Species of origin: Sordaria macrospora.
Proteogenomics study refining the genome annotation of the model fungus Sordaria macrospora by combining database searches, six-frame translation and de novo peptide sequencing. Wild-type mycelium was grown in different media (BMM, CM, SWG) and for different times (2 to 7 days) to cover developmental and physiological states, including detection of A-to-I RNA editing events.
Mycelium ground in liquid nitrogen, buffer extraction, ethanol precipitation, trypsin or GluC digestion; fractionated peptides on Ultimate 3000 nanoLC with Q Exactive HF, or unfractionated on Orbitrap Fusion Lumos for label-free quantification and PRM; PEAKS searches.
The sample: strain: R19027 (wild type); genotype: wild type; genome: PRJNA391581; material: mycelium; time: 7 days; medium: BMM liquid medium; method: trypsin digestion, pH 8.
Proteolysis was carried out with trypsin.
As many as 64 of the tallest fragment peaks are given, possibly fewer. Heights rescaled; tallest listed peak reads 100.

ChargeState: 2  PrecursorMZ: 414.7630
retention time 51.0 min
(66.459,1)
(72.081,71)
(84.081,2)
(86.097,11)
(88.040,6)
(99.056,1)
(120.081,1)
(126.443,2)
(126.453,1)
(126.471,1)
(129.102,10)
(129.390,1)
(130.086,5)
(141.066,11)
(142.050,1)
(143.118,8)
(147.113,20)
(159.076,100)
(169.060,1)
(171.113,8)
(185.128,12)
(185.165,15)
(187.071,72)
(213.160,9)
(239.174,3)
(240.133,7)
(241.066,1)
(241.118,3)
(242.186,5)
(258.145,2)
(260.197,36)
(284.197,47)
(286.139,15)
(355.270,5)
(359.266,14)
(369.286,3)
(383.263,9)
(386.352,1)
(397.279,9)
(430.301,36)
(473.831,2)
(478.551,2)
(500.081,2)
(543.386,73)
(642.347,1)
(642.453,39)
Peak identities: 147.113 [y1], 260.197 [y2], 359.266 [y3], 430.301 [y4], 543.386 [y5], 642.453 [y6], 187.071 [b2], 286.139 [b3], 129.102 [y1-H2O], 130.086 [y1-NH3], 242.186 [y2-H2O], 169.060 [b2-H2O], 88.040 [a1], 159.076 [a2], 258.145 [a3], 143.118 [int. AV-CO], 171.113 [int. AV], 185.128 [int. LA], 185.165 [int. VL-CO], 213.160 [int. VL], 284.197 [int. AVL], 383.263 [int. VLAV], 397.279 [int. LAVL], 72.081 [immonium V], 84.081 [immonium K-NH3], 86.097 [immonium L/I]
Top candidate: DAVLAVLK (prob. 99%)
Chemical formula: C38H69N9O11; Theoretical neutral mass: 827.5117 Da; Mass error: -0.2 ppm; Taxon: Sordaria macrospora; Observed mass: 827.511 Da; Residues whose order the peaks leave open: D1-A2